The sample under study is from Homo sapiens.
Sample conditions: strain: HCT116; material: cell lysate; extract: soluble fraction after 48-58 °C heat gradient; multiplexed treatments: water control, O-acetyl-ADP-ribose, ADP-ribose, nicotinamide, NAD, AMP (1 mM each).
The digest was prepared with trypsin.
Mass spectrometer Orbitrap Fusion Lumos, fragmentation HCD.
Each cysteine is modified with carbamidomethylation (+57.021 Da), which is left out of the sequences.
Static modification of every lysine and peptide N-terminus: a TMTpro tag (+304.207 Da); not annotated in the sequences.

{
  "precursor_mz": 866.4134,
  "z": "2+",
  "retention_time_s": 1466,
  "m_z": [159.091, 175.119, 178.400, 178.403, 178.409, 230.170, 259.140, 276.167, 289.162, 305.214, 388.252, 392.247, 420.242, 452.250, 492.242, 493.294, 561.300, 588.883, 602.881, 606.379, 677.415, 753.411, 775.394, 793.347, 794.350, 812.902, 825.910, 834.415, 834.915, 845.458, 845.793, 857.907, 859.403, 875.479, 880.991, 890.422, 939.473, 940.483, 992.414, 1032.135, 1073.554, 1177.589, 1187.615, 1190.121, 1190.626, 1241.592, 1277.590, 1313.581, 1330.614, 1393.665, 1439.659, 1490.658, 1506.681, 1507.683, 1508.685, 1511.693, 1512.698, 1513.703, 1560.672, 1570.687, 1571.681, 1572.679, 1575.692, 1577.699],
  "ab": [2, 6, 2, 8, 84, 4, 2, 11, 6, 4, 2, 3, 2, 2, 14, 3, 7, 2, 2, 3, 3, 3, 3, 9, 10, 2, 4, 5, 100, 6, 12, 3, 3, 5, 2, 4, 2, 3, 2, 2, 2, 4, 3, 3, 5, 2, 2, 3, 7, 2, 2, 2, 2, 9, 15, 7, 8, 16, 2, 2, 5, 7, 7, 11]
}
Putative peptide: STLAM[Oxidation]DWDSETR
Match probability: 90%
Calculated monoisotopic mass: 1730.8106 Da; Precursor error: +0.9 ppm; Share of listed intensity explained: 15%; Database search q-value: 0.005; Organism: Homo sapiens; Order not shown by the fragments: M5-D6, W7-D8, S9-E10
Peak assignments:
y(4) 492.242
y(2) 276.167
y(6) 793.347
y(1) 175.119
b(6)-CH4SO 875.479
prec-CH4SO++ 834.415
cleaved tag 305.214
prec-NH3++ 857.907
b(1) 392.247
b(4) 677.415
b(3) 606.379
b(2) 493.294
y(2)-NH3 259.140
imm W 159.091
b(6) 939.473